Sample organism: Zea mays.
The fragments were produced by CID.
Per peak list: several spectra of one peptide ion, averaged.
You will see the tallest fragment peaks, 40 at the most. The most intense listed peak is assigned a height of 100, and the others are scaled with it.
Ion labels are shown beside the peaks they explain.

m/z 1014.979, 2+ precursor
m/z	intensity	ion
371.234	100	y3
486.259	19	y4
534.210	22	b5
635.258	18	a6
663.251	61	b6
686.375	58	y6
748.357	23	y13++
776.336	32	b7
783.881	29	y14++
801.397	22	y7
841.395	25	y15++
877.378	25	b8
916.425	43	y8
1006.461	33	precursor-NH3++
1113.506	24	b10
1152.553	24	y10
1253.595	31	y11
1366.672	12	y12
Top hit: AFEDAEITHVDDTVDPVR
Certainty: 99%
Share of listed intensity explained: 100% | Cleavages seen: 11 of 17 | Residues whose order the peaks leave open: A1-E3, H9-V10, T13-V14, P16-R18